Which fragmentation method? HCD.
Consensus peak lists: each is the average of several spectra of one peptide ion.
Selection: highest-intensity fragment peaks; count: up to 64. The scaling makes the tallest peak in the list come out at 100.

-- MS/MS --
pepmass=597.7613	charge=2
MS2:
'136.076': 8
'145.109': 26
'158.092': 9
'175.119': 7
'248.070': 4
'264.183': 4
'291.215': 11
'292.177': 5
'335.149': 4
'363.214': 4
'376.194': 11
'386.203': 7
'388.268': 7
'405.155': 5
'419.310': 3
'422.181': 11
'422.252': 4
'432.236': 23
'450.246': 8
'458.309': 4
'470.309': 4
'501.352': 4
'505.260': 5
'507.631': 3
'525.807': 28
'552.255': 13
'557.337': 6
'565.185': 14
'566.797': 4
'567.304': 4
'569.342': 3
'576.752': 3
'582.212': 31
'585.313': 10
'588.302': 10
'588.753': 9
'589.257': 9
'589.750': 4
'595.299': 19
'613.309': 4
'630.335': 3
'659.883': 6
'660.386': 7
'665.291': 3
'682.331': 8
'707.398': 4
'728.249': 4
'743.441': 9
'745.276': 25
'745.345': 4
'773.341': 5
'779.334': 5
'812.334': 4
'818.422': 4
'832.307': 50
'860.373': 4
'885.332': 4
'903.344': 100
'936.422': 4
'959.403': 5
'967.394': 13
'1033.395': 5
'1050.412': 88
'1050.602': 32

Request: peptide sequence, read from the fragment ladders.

A neutral mass of 1193.508 Da follows from the precursor at m/z 597.7613 with charge 2+.

y fragments, read from the C-terminus, starting with one water and one proton (19.018):
y1 175.119: +156.101 = R
y? 335.149: +160.030 = a gap (could be C + G, in either order)
y? 422.181: +87.032 = S
y? 582.212: +160.031 = a gap (could be C + G, in either order)
y? 745.276: +163.064 = Y
y? 832.307: +87.031 = S
y? 903.344: +71.037 = A
Delta (MH+ - last y): 291.17 = F with the terminal +144.10

b ions: N-terminus first, starting mass one proton (1.007):
b1 292.177: +291.170 = F with the terminal +144.10
b2 363.214: +71.037 = A
b3 450.246: +87.032 = S
b4 613.309: +163.063 = Y
b? 773.341: +160.032 = a gap (could be C + G, in either order)
b? 860.373: +87.032 = S
(MH+ - H2O) less the final b ion: 316.13 = a gap, not read here

That gives (itraq4)-FASY[gap 160.032]S[gap 160.030]R; these steps do not settle the rest.

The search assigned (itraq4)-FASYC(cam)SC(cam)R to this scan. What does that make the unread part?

C(cam) accounts for the 160.032 gap (calc. 160.031).
C(cam) accounts for the 160.030 gap (calc. 160.031).
Calculated mass 1193.508 Da; observed 1193.508 Da.

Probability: 99%
What each peak is: y1 +R = 175.12, y2 +C(cam) = 335.15, y3 +S = 422.18, y4 +C(cam) = 582.21, y5 +Y = 745.28, y6 +S = 832.31, y7 +A = 903.34, b1 +(itraq4)-F = 292.18, b2 +A = 363.21, b3 +S = 450.25, b4 +Y = 613.31, b5 +C(cam) = 773.34, b6 +S = 860.37, y1-NH3 = 158.09, y3-NH3 = 405.16, y4-NH3 = 565.19, y5-NH3 = 728.25, y7-H2O = 885.33, b3-H2O = 432.24, b4-H2O = 595.30, a1 = 264.18, a3 = 422.25, a4 = 585.31, a5 = 745.35, parent-H2O²⁺ = 588.75, internal C(cam)S = 248.07, Imm-Y = 136.08, cleaved tag = 145.11, parent-H2O²⁺ 13C = 589.26, parent-H2O²⁺ 13C2 = 589.75